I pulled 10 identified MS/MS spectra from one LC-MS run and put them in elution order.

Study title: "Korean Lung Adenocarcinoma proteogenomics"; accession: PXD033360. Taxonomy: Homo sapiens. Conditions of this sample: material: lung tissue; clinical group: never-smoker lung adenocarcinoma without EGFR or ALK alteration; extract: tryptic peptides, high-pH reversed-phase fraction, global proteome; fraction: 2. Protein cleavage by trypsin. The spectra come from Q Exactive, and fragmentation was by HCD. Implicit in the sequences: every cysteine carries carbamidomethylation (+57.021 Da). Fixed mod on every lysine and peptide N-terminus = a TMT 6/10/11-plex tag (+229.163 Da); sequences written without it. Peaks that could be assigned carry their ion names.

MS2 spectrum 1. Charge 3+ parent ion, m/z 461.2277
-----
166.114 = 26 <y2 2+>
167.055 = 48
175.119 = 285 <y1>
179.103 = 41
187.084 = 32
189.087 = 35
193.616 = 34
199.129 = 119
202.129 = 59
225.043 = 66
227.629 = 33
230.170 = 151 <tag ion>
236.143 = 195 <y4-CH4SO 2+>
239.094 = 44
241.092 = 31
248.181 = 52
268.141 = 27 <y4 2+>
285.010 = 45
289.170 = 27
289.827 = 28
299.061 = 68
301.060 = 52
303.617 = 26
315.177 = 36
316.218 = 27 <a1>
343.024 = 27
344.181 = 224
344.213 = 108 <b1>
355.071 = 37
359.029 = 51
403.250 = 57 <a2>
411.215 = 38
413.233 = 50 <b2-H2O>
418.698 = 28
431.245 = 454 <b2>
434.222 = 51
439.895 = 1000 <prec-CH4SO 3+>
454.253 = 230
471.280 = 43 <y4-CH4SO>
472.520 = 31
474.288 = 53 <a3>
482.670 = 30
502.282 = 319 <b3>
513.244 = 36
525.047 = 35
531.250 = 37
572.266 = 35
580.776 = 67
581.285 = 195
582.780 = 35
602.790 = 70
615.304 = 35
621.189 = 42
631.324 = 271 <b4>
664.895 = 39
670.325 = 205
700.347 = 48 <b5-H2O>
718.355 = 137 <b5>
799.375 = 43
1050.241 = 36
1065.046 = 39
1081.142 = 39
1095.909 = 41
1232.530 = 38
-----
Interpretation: NSAESEGM(ox)RR [confident, 99%]
Modified residues: oxidation on M8 | Theoretical neutral mass: 1380.6619 Da | Error: -0.4 ppm | Explained intensity: 55% | Taxon: Homo sapiens | Stretches of unproven order: G7-M8

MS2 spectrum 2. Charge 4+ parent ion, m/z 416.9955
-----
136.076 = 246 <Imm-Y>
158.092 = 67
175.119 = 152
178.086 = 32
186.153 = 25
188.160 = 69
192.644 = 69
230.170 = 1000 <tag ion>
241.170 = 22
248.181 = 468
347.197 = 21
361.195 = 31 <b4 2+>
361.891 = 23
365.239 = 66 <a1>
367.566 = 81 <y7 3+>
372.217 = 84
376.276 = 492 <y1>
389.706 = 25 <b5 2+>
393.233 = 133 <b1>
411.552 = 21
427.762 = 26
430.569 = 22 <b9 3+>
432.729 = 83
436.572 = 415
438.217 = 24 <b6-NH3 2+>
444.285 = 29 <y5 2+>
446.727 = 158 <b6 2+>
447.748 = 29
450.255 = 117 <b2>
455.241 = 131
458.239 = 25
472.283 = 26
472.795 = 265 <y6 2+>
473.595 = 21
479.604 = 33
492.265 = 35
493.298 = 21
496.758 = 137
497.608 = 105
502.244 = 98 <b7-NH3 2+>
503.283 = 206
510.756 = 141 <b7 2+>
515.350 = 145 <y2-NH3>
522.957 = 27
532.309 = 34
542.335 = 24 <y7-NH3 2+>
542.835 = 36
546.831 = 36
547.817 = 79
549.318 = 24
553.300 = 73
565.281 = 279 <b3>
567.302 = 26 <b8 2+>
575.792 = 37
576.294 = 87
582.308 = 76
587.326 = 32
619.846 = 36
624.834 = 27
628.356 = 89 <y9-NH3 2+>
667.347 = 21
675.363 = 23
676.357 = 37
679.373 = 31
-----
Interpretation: YGDRGNQLRK [confident, 99%]
Modified residues: only the fixed ones | Theoretical neutral mass: 1663.9524 Da | Error: +0.3 ppm | Explained intensity: 53% | Taxon: Homo sapiens | Stretches of unproven order: none

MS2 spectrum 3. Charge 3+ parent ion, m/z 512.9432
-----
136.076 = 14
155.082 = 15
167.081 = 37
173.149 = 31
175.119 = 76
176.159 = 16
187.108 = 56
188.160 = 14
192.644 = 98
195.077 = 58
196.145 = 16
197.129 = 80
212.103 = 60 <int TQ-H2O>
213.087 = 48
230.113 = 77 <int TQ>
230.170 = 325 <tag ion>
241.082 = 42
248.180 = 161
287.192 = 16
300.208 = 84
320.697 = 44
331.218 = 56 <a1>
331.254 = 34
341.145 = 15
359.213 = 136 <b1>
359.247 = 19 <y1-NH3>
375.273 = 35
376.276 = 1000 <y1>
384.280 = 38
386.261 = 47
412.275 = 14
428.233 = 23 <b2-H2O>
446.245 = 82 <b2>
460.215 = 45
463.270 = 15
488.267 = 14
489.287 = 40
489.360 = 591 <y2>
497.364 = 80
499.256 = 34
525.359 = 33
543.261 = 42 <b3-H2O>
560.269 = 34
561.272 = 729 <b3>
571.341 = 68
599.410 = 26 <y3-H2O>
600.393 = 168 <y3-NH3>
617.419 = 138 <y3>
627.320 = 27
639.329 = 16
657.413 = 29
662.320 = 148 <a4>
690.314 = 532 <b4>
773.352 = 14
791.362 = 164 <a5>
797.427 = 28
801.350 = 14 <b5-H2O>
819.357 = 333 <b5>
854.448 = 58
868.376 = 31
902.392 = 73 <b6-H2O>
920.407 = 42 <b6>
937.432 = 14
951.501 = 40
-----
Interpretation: ESDEETQIK [confident, 99%]
Modified residues: only the fixed ones | Theoretical neutral mass: 1535.8085 Da | Error: -0.4 ppm | Explained intensity: 74% | Taxon: Homo sapiens | Stretches of unproven order: none

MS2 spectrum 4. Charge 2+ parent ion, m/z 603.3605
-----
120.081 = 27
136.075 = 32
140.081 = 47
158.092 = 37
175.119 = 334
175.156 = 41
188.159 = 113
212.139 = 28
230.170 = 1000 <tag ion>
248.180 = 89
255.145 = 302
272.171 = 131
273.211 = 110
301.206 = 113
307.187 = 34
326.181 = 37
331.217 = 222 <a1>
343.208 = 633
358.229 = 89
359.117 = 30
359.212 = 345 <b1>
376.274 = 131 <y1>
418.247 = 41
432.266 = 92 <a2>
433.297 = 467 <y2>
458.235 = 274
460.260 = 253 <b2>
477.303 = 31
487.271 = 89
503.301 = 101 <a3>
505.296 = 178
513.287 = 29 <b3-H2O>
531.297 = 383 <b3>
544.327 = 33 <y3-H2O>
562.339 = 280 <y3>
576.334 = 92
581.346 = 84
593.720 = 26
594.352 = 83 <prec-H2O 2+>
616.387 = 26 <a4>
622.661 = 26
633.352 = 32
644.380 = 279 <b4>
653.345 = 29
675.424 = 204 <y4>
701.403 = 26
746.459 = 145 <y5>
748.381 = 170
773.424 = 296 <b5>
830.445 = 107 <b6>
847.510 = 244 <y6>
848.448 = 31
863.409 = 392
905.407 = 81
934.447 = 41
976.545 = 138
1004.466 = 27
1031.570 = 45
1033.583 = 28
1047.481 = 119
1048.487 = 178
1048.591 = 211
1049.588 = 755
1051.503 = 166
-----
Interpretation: ETAIEGK [confident, 99%]
Modified residues: only the fixed ones | Theoretical neutral mass: 1204.7069 Da | Error: -0.4 ppm | Explained intensity: 46% | Taxon: Homo sapiens | Stretches of unproven order: none

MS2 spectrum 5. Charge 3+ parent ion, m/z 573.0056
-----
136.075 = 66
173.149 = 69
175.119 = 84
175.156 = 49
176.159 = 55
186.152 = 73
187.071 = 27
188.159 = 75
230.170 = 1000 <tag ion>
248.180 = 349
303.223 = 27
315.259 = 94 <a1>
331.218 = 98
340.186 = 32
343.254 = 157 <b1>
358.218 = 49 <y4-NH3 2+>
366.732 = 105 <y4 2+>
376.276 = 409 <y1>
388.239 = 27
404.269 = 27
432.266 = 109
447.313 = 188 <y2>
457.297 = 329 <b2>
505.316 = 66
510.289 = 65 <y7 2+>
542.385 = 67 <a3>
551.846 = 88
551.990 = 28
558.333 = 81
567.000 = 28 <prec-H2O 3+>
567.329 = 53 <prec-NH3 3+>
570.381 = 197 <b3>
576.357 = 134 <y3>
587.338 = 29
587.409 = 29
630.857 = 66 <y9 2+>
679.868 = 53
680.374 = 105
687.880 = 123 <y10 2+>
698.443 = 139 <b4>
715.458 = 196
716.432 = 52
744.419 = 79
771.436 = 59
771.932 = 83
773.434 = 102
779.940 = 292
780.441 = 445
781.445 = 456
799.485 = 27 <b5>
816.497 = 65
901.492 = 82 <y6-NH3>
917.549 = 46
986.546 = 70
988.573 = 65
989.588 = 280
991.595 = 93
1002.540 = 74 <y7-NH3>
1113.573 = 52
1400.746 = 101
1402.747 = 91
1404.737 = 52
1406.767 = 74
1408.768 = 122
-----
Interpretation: LNLQTGEREAK [confident, 99%]
Modified residues: only the fixed ones | Theoretical neutral mass: 1715.9936 Da | Error: +0.8 ppm | Explained intensity: 43% | Taxon: Homo sapiens | Stretches of unproven order: G6-E7

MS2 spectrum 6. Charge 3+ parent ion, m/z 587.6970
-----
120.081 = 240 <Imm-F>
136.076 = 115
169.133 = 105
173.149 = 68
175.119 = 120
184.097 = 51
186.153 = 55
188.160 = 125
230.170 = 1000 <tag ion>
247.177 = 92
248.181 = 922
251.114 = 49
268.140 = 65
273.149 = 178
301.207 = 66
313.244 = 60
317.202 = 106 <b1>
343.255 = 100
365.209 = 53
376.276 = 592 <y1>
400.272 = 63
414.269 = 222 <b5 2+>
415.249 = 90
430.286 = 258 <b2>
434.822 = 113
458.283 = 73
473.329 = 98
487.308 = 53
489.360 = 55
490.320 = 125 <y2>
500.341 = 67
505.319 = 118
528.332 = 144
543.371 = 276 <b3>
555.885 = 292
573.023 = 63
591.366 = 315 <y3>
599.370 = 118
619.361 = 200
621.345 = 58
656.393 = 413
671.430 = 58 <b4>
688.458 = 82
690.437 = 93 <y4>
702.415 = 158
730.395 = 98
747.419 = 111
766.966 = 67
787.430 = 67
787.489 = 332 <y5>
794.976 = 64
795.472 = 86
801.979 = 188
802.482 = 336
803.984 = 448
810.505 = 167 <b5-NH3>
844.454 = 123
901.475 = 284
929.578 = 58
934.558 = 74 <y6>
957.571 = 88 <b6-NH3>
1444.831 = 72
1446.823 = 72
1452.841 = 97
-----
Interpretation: SLIQRFPVTNK [confident, 99%]
Modified residues: only the fixed ones | Theoretical neutral mass: 1760.0714 Da | Error: -1.3 ppm | Explained intensity: 37% | Taxon: Homo sapiens | Stretches of unproven order: none

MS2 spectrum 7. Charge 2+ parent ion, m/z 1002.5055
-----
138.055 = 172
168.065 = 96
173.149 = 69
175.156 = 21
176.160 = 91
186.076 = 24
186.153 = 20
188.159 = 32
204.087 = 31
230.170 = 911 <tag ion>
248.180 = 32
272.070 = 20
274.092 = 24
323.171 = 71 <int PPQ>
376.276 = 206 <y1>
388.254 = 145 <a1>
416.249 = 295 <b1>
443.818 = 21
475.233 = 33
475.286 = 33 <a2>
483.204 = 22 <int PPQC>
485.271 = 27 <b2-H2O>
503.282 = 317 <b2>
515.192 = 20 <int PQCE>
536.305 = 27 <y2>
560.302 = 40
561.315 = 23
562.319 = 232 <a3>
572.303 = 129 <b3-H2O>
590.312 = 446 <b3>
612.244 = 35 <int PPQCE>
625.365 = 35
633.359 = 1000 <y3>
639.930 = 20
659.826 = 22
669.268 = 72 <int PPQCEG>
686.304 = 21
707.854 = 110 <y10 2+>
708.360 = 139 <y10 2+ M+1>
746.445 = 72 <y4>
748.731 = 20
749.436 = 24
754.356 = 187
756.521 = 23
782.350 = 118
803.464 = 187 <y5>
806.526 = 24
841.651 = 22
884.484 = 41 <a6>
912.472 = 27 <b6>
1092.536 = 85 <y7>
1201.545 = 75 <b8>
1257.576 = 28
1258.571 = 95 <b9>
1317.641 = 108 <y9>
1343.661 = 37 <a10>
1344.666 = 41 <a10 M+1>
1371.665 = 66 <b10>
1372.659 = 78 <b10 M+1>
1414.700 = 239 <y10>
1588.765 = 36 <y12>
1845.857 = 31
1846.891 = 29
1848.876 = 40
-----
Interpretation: WSSPPQCEGLPCK [confident, 99%]
Modified residues: only the fixed ones | Theoretical neutral mass: 2003.0010 Da | Error: -2.3 ppm | Explained intensity: 80% | Taxon: Homo sapiens | Stretches of unproven order: P5-Q6, C7-E8

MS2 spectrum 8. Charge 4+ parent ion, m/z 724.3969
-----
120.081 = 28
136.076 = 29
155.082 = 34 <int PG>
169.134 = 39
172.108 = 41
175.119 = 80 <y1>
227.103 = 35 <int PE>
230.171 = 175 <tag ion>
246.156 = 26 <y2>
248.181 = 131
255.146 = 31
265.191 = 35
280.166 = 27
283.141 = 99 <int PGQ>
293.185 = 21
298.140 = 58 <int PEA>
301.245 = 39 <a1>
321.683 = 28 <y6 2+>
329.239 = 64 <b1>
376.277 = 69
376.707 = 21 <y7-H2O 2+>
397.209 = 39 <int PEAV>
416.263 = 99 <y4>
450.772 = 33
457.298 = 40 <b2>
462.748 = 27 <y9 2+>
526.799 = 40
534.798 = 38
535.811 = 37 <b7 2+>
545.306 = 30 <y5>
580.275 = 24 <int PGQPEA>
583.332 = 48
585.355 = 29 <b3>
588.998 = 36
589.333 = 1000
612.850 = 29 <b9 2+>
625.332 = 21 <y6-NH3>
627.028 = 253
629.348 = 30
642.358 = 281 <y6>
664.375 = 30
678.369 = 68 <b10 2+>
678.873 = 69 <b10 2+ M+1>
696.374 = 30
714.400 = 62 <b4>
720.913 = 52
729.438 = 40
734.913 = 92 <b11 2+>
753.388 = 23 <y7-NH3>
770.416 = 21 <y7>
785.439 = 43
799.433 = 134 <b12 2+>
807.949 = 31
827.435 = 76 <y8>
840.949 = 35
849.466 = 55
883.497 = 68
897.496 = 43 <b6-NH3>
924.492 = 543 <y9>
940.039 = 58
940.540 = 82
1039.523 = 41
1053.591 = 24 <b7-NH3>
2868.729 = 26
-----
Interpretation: VQQELSRPGMLEM(ox)LLPGQPEAVAR [probable, 90%]
Modified residues: oxidation on M13 | Theoretical neutral mass: 2893.5357 Da | Error: +7.9 ppm | Explained intensity: 50% | Taxon: Homo sapiens | Stretches of unproven order: L5-R7, P8-G9, M13-L15, A21-V22

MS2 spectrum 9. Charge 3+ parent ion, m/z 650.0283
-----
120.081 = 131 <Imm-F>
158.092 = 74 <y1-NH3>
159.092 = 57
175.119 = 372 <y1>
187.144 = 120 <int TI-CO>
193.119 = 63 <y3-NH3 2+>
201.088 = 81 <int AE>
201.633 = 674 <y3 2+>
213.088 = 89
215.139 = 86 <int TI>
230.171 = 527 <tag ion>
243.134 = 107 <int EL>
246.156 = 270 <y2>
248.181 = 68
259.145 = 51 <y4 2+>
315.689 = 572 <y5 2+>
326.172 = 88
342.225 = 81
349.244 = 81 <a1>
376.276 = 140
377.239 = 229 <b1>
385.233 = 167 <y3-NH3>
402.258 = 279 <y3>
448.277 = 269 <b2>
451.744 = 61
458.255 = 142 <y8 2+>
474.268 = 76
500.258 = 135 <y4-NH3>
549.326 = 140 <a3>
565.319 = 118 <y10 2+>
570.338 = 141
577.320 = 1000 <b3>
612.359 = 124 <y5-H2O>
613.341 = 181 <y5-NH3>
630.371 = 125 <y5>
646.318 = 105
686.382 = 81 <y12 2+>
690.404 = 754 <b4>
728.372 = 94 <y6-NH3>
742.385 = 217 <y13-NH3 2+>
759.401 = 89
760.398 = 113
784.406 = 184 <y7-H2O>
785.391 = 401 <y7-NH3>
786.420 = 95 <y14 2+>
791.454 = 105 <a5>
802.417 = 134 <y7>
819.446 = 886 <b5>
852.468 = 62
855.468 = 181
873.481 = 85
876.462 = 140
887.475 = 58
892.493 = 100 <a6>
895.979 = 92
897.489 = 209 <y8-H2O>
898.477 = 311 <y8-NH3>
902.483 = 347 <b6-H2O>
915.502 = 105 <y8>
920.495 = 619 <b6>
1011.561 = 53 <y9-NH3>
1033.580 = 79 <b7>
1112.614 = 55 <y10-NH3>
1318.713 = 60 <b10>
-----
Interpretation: FAELETILGDIDRAR [confident, 99%]
Modified residues: only the fixed ones | Theoretical neutral mass: 1947.0628 Da | Error: +0.1 ppm | Explained intensity: 86% | Taxon: Homo sapiens | Stretches of unproven order: G9-D10

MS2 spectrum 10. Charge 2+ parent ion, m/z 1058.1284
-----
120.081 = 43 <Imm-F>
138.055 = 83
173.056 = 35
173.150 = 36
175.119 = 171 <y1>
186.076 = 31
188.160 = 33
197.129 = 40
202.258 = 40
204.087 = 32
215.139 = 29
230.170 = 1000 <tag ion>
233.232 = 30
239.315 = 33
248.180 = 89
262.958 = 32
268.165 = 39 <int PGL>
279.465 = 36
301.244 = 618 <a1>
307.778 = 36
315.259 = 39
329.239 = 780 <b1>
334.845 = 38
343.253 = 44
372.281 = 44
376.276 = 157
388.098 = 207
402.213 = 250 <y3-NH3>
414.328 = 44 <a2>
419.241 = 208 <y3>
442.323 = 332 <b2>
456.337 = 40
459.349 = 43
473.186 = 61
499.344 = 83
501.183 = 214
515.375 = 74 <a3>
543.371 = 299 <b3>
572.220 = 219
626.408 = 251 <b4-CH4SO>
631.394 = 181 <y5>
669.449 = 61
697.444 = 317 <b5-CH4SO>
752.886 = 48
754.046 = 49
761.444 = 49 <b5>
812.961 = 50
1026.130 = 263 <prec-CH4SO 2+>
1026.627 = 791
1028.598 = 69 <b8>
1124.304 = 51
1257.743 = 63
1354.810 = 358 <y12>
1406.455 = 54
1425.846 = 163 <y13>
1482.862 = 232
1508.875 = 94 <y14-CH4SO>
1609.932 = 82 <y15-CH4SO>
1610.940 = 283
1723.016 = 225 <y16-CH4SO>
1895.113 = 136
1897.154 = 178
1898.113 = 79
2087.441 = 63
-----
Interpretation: VLTM(ox)APGLITLEIVPFR [confident, 99%]
Modified residues: oxidation on M4 | Theoretical neutral mass: 2114.2376 Da | Error: +2.2 ppm | Explained intensity: 60% | Taxon: Homo sapiens | Stretches of unproven order: P6-L8, I9-E12, I13-V14, P15-F16